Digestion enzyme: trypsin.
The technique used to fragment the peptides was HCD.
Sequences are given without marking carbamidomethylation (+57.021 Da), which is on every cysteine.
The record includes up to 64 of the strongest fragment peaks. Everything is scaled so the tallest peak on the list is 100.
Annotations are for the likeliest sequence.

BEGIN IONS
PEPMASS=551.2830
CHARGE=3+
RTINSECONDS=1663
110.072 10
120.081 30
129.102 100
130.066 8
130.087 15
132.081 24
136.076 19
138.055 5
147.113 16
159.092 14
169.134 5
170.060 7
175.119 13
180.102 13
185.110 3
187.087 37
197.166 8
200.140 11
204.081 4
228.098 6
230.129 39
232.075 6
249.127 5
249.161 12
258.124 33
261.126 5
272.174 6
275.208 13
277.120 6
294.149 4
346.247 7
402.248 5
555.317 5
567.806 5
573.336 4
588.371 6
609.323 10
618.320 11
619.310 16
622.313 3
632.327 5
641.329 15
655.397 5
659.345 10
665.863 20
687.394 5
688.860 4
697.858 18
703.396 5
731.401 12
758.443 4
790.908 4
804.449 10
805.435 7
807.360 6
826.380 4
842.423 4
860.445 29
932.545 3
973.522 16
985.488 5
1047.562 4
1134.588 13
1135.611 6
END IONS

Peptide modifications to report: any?
Yes. What should be reported: oxidation on M4.

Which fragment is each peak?
y1-H2O at 129.102, a2 at 230.129, b2 at 258.124, y12-CH4SO 2+ at 665.863, y12 2+ at 697.858, y1 at 147.113, y11 2+ at 641.329, y1-NH3 at 130.087, Imm-W at 159.092, y10 at 1134.588, y2 at 275.208, y7 at 804.449, y11-CH4SO 2+ at 609.323, y3 at 346.247, y5 at 588.371, y11-H2O 2+ at 632.327, y6 at 703.396, y10 2+ at 567.806, y13 2+ at 790.908, y9 at 1047.562, y12-H2O 2+ at 688.860, y8 at 932.545

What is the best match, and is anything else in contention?
AWLM[+15.9949]SDKTDLEAKK
Probability: 99%

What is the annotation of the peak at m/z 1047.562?
The identity of the m/z 1047.562 peak is y9: the last 9 residues (DKTDLEAKK), charge 1+.